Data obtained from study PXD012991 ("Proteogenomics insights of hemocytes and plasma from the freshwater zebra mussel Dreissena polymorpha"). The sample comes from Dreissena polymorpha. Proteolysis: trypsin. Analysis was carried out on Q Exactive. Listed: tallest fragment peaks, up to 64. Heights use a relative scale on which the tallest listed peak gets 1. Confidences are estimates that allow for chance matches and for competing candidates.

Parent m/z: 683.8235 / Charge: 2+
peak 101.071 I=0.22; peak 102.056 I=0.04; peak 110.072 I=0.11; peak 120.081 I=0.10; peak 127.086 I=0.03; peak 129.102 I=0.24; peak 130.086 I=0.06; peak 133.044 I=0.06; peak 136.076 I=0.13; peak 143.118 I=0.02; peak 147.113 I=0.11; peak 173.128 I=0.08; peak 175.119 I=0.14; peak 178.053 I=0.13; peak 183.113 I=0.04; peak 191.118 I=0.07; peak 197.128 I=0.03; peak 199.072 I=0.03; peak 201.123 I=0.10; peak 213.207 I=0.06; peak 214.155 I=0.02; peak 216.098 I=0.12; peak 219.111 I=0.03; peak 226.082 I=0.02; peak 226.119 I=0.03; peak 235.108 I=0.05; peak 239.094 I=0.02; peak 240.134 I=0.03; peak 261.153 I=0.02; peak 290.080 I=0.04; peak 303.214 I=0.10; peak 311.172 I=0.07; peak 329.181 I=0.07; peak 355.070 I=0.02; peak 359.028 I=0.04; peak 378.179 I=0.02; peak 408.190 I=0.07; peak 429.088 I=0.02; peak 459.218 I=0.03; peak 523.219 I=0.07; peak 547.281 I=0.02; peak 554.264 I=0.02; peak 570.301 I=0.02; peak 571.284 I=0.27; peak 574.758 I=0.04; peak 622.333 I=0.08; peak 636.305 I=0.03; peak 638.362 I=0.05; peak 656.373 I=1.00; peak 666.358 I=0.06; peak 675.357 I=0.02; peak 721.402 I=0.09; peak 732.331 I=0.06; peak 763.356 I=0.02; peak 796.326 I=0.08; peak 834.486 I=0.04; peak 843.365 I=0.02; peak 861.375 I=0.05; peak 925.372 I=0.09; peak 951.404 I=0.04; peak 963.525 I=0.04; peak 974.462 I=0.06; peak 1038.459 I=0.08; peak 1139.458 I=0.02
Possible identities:
  LSQLEC(+57.02)IDM(+15.99)NK (confidence 0.99)
Chemical formula: C55H95N15O21S2 | Theoretical neutral mass: 1365.6268 Da | Error: +4.1 ppm | Cleavages seen: 9 of 10 | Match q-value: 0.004 | Measured neutral mass: 1365.632 Da | Order taken from the database: L1-S2
Explained peaks:
peak 101.071 I=0.22 imm. Q; peak 102.056 I=0.04 imm. E; peak 110.072 I=0.11 n/a; peak 120.081 I=0.10 n/a; peak 127.086 I=0.03 n/a; peak 129.102 I=0.24 y1-H2O; peak 130.086 I=0.06 y1-NH3; peak 133.044 I=0.06 imm. C(cam); peak 136.076 I=0.13 n/a; peak 143.118 I=0.02 n/a; peak 147.113 I=0.11 y1; peak 173.128 I=0.08 a2; peak 175.119 I=0.14 n/a; peak 178.053 I=0.13 n/a; peak 183.113 I=0.04 b2-H2O; peak 191.118 I=0.07 n/a; peak 197.128 I=0.03 n/a; peak 199.072 I=0.03 n/a; peak 201.123 I=0.10 b2; peak 213.207 I=0.06 n/a; peak 214.155 I=0.02 n/a; peak 216.098 I=0.12 n/a; peak 219.111 I=0.03 n/a; peak 226.082 I=0.02 n/a; peak 226.119 I=0.03 n/a; peak 235.108 I=0.05 n/a; peak 239.094 I=0.02 n/a; peak 240.134 I=0.03 n/a; peak 261.153 I=0.02 y2; peak 290.080 I=0.04 n/a; peak 303.214 I=0.10 n/a; peak 311.172 I=0.07 b3-H2O; peak 329.181 I=0.07 b3; peak 355.070 I=0.02 n/a; peak 359.028 I=0.04 n/a; peak 378.179 I=0.02 n/a; peak 408.190 I=0.07 y3; peak 429.088 I=0.02 n/a; peak 459.218 I=0.03 y4-CH4SO; peak 523.219 I=0.07 y4; peak 547.281 I=0.02 n/a; peak 554.264 I=0.02 n/a; peak 570.301 I=0.02 n/a; peak 571.284 I=0.27 n/a; peak 574.758 I=0.04 y9-H2O^2; peak 622.333 I=0.08 n/a; peak 636.305 I=0.03 y5; peak 638.362 I=0.05 n/a; peak 656.373 I=1.00 n/a; peak 666.358 I=0.06 n/a; peak 675.357 I=0.02 n/a; peak 721.402 I=0.09 n/a; peak 732.331 I=0.06 y6-CH4SO; peak 763.356 I=0.02 n/a; peak 796.326 I=0.08 y6; peak 834.486 I=0.04 n/a; peak 843.365 I=0.02 n/a; peak 861.375 I=0.05 y7-CH4SO; peak 925.372 I=0.09 y7; peak 951.404 I=0.04 n/a; peak 963.525 I=0.04 n/a; peak 974.462 I=0.06 y8-CH4SO; peak 1038.459 I=0.08 y8; peak 1139.458 I=0.02 n/a